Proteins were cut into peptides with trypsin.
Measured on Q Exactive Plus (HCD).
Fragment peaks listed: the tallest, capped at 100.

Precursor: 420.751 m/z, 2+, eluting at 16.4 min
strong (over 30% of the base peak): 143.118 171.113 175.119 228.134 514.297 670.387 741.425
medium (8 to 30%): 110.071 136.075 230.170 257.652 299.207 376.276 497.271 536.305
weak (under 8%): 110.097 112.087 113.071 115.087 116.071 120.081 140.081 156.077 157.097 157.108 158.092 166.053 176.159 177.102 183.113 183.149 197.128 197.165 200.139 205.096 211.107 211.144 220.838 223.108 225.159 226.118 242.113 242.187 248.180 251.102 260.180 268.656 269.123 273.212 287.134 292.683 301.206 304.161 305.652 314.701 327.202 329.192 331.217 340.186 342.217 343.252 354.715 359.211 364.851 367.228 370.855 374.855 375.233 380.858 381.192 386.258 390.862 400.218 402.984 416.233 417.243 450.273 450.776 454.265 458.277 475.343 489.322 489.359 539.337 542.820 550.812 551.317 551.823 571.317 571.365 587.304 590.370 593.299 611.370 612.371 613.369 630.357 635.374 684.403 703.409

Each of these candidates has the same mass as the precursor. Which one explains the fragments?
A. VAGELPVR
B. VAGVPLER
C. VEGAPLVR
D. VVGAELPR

Candidate B, VAGVPLER. Count the b and y ions that match: 6 for A, 11 for B, 3 for C and 5 for D.

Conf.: 99%
What each peak is: 175.119 y1, 304.161 y2, 417.243 y3, 514.297 y4, 257.652 y4 2+, 613.369 y5, 670.387 y6, 741.425 y7, 171.113 b2, 228.134 b3, 327.202 b4, 157.108 y1-H2O, 158.092 y1-NH3, 287.134 y2-NH3, 400.218 y3-NH3, 497.271 y4-NH3, 143.118 a2, 200.139 a3, 299.207 a4, 157.097 int. GV, 183.149 int. PL-CO, 197.128 int. VP, 211.144 int. PL, 340.186 int. PLE, 112.087 immonium R-NH3